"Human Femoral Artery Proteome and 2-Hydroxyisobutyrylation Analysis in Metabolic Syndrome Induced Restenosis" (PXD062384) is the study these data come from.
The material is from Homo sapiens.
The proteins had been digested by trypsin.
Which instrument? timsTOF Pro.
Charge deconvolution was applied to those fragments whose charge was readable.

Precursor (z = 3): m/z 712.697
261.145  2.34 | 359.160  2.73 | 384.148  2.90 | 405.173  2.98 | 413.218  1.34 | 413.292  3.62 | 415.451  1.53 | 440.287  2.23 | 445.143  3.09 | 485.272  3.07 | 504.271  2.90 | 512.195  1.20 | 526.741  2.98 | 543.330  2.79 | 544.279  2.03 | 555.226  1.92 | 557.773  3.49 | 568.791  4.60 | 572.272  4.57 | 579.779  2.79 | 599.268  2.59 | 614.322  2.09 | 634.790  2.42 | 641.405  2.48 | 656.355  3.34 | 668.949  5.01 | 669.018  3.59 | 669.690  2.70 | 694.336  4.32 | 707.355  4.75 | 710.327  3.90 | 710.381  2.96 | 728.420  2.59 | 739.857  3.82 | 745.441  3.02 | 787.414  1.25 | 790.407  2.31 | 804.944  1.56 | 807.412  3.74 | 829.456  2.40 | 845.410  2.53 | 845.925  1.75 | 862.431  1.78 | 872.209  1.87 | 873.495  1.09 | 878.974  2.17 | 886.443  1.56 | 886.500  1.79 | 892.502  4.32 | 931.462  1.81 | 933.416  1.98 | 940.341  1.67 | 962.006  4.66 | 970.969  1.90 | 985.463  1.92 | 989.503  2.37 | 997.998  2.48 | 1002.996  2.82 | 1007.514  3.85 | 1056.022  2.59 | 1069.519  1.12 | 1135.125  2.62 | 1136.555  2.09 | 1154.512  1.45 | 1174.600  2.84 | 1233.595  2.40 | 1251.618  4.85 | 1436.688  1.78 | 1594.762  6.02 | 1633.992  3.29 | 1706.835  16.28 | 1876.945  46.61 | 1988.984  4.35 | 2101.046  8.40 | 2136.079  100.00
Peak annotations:
- y6, 745.441
- y7, 892.502
- y8, 1007.514
- y8++, 504.271
- y9, 1136.555
- y9++, 568.791
- y12++, 739.857
- y14, 1706.835
- y16, 1876.945
- y17+++, 669.018
- b5, 543.330
- b7, 787.414
- y8-H2O, 989.503
- y10-NH3, 1233.595
- y14-NH3++, 845.410
- b4-NH3, 413.218
- parent, 2136.079
Top hit: MKGLIDEVNQ[Deamidated]DFTNRINK, almost certain, 98%
Backbone bonds with an ion: 10 of 17 | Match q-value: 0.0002 | Protein's organism: Homo sapiens